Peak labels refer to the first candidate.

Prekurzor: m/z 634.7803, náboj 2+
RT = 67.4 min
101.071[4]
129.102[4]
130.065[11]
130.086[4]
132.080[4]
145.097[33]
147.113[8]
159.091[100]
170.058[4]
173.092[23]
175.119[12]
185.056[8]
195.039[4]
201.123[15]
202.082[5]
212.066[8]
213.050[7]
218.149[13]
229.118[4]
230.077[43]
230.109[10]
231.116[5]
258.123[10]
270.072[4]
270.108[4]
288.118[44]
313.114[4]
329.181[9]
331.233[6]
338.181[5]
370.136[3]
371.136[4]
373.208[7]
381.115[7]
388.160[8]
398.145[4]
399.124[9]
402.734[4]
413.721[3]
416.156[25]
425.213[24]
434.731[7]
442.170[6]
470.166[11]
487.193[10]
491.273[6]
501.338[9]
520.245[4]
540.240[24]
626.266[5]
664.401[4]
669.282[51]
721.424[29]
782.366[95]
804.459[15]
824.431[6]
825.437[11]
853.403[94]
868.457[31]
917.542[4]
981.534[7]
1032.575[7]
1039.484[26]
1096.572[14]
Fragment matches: 175.119: y1+, 338.181: y2+, 425.213: y3+, 540.240: y4+, 669.282: y5+, 782.366: y6+, 853.403: y7+, 1039.484: y8+, 520.245: y8++, 230.077: b2+, 416.156: b3+, 487.193: b4+, 212.066: b2-H2O+, 213.050: b2-NH3+, 398.145: b3-H2O+, 470.166: b4-NH3+, 202.082: a2+, 388.160: a3+, 626.266: precursor-NH3++, 258.123: internal WA, 159.091: imm(W)
Top hit: DNWALEDSYR
Confidence: 99%
Modifications: none; Chemical formula: C55H77N15O20; Share of listed intensity explained: 58%; Cleavages seen: 8 of 9; Organism: Marchantia polymorpha; Observed mass: 1267.546 Da; Order not shown by the fragments: D1-N2
Likely interfering peptide: TADIM(ox)GYGLIAK, charge 2, m/z 634.83; its peaks: 147.113: y1+, 173.092: b2+, 218.149: y2+, 288.118: b3+, 331.233: y3+, 501.338: y5+, 664.401: y6+, 721.424: y7+, 868.457: y8+, 1096.572: y10+

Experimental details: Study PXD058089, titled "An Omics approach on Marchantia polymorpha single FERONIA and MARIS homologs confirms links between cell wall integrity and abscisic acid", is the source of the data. Species sampled: Marchantia polymorpha. Sample conditions: run type: fraction series; material: thallus with rhizoids; pooled conditions: Tak-1, Tak-2, Mpfer-1, Mpmri-1; extract: strong cation exchange fractionation; fraction: SCX fraction 5. The sample was digested using trypsin. Which instrument and fragmentation? Q Exactive Plus and HCD.